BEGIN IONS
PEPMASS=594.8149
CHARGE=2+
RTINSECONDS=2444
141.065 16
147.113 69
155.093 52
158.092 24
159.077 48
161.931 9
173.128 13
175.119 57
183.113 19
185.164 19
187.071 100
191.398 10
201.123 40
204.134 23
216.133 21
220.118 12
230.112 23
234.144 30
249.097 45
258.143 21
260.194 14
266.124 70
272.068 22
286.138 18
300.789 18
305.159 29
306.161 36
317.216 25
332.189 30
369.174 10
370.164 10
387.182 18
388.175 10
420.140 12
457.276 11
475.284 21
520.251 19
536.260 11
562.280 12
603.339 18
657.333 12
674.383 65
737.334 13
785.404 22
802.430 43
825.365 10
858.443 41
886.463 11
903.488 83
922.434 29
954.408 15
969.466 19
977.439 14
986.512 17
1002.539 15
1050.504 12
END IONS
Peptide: GEVTQAQNTLK 0.99
Share of listed intensity explained: 39%
Bond coverage: 8 of 10
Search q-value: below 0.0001
Source protein: Early endosome antigen 1 (Eea1, A0A8I6AIN6)
Species: Rattus norvegicus
Precursor neutral mass: 1187.615 Da
Fragment ions: [(187.071, "b2+"), (903.488, "y8+"), (147.113, "y1+"), (674.383, "y6+"), (159.077, "a2+"), (802.430, "y7+"), (785.404, "y7-NH3+"), (258.143, "a3+"), (475.284, "y4+"), (603.339, "y5+"), (387.182, "b4+"), (286.138, "b3+"), (1002.539, "y9+"), (260.194, "y2+"), (886.463, "y8-NH3+"), (457.276, "y4-H2O+"), (369.174, "b4-H2O+")]

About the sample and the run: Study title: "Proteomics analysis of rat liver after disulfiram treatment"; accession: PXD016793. Organism: Rattus norvegicus. The digest was prepared with trypsin. Spectra were recorded on Q Exactive using HCD fragmentation.